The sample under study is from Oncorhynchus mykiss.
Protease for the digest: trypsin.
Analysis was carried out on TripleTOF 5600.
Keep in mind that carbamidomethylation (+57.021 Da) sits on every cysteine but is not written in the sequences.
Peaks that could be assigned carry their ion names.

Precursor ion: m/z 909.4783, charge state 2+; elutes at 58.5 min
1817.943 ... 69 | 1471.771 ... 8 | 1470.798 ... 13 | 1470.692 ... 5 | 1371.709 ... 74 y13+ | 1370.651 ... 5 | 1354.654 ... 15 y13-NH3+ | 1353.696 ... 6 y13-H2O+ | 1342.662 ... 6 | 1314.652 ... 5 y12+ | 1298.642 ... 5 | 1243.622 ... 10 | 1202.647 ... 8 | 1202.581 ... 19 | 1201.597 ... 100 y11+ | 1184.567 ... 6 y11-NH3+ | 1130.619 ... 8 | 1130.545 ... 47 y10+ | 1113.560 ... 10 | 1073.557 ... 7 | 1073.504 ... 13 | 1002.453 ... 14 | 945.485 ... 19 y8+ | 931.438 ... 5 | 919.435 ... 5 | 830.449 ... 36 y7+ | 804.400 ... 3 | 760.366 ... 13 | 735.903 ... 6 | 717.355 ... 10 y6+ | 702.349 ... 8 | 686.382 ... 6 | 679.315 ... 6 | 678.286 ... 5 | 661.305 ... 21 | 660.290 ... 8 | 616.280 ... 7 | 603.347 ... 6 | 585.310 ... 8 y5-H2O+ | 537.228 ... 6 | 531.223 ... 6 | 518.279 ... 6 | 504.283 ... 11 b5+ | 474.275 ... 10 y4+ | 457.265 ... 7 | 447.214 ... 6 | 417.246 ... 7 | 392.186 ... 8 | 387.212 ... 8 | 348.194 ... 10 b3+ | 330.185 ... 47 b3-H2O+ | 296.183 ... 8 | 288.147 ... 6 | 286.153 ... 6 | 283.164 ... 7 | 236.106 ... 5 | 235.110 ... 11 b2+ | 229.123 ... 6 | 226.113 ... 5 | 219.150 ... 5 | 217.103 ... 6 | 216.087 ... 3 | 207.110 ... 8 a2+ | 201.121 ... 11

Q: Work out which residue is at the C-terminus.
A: K = lysine.

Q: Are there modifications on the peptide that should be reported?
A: No, none to report.

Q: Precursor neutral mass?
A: 1816.942 Da, i.e. (m/z − 1.00728) × 2.

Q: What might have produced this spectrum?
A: FSLVGIAGQDLNEGNRK
Confidence in the match: confident

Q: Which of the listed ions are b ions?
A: b2, b3 and b5.

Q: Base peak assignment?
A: That peak, m/z 1201.597, is y11+: the last 11 residues (AGQDLNEGNRK), charge 1+.

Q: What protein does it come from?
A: Lymphocyte cytosolic protein 1 (L-plastin) (A0A8C7NK73), residues 501 to 517 (other genes whose proteins hold it: 13).